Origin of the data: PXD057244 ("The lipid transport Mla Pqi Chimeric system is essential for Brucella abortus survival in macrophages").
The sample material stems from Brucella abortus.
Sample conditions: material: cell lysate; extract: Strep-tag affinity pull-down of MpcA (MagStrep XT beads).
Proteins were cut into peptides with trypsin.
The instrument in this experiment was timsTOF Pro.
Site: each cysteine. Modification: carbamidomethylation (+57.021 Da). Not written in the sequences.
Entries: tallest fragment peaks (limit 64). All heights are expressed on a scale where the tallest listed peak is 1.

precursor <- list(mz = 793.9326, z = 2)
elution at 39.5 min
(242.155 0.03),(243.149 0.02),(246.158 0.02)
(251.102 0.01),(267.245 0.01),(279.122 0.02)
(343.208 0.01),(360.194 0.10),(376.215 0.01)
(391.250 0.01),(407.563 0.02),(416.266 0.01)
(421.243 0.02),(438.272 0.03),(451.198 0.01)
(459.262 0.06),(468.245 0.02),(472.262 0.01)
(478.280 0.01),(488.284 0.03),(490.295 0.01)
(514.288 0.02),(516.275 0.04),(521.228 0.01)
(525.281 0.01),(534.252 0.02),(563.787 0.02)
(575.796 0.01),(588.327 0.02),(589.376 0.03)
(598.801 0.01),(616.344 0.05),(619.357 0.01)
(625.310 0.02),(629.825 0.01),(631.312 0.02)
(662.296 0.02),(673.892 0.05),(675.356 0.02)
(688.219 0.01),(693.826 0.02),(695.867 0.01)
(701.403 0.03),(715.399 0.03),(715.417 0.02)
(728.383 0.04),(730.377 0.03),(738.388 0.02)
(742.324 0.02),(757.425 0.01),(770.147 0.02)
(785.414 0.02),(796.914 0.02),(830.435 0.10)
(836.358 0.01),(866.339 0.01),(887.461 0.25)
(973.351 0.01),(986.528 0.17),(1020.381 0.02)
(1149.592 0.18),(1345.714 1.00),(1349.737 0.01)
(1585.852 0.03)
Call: LQPVYVGDVAEAVAR
ID confidence: confident
Modified residues: none
Chemical formula: C71H115N19O22
Calculated mass: 1585.8464 Da
Mass error: +2.7 ppm
Matched intensity: 71%
Species: Brucella abortus
Order not shown by the fragments: L1-Q2, P3-V4, A10-E11, A12-V13, A14-R15
Fragment matches: 246.158 = y2+ | 360.194 = int PVY | 416.266 = y4+ | 421.243 = b4-NH3+ | 438.272 = b4+ | 459.262 = int PVYV | 616.344 = y6+ | 631.312 = int PVYVGD | 715.417 = y7+ | 728.383 = y14-H2O++ | 757.425 = b7+ | 785.414 = parent-NH3++ | 830.435 = y8+ | 887.461 = y9+ | 986.528 = y10+ | 1149.592 = y11+ | 1345.714 = y13+